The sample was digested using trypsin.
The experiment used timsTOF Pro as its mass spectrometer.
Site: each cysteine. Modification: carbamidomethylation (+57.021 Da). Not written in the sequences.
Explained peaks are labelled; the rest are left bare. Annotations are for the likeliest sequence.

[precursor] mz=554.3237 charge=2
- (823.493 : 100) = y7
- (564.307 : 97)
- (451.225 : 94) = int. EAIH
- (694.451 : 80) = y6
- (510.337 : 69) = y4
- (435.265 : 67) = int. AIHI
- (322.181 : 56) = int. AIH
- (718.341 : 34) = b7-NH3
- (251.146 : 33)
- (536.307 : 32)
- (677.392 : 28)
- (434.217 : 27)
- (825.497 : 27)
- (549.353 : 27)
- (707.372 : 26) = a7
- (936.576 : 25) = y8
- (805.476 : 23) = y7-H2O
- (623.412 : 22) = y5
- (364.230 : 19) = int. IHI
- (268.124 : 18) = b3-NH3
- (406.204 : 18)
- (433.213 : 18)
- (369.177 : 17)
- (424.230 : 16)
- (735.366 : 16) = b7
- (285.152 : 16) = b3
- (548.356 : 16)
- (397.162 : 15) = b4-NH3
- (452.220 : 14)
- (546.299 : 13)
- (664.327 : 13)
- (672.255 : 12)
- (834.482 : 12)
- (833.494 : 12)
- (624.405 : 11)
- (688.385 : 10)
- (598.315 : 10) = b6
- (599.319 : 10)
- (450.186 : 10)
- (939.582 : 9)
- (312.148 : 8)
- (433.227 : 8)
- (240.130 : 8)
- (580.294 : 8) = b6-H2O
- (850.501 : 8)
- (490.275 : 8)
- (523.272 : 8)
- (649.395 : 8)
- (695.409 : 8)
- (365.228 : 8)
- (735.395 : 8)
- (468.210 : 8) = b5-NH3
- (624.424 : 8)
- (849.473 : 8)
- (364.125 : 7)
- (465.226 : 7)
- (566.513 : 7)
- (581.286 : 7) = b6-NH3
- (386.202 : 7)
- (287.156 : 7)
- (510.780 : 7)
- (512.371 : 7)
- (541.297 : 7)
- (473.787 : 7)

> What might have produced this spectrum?
GNLEAIHIIK
Certainty: almost certain

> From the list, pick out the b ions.
b3, b6 and b7.

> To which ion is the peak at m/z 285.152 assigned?
That peak, m/z 285.152, is b3: the first 3 residues (GNL), charge 1+.

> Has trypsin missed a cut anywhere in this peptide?
Zero.